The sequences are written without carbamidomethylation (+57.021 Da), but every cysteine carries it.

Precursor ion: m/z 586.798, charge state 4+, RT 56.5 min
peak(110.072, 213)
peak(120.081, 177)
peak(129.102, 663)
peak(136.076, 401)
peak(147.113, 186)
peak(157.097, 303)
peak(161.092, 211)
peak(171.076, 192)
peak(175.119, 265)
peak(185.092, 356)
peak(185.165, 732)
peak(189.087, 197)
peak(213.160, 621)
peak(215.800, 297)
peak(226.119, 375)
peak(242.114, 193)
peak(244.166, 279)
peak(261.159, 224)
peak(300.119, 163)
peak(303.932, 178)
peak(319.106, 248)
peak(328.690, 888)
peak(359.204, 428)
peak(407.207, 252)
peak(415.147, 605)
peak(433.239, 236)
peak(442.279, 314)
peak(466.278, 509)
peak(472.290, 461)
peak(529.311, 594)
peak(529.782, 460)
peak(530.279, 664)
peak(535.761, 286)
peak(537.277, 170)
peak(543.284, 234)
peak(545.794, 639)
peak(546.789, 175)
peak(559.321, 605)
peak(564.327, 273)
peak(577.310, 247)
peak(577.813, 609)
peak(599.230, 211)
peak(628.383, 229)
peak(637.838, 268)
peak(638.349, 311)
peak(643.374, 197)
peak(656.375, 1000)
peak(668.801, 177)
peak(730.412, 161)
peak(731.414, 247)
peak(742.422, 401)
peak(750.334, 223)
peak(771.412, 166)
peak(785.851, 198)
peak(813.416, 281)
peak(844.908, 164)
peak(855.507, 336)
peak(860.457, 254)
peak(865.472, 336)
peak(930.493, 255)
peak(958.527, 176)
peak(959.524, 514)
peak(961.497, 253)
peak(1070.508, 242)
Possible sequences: {"GLHKQPGFPQPSPSDDPSLSPR": "strong"}
Elemental formula: C103H158N30O33
Calculated monoisotopic mass: 2343.1608 Da
From protein: Protein phosphatase 1 regulatory subunit 14A (Ppp1r14a, Q91VC7)
Position in protein: 117-138
Protein's organism: Mus musculus
Order taken from the database: G1-Q5, P6-F8, P9-Q10, P11-S12, P13-D16, S20-P21
Peaks accounted for: [(110.07, "immonium H"), (120.08, "immonium F"), (175.12, "y1"), (300.12, "int. PSD"), (328.69, "y6²⁺"), (359.20, "y3"), (415.15, "int. PSDD"), (433.24, "b8²⁺"), (472.29, "y4"), (535.76, "y10²⁺"), (537.28, "b10-NH3²⁺"), (545.79, "b10²⁺"), (559.32, "y5"), (564.33, "b5"), (599.23, "int. PSPSDD"), (637.84, "b12²⁺"), (643.37, "b6-H2O"), (656.38, "y6"), (844.91, "b16²⁺"), (865.47, "b8"), (1070.51, "y10")]

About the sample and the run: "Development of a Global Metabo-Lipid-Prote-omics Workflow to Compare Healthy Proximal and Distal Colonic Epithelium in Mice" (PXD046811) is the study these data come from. Organism: Mus musculus. Sample details: genotype: wild type; health: healthy. Protease for the digest: trypsin. For these measurements the instrument was Q Exactive HF-X and fragmentation was done by HCD.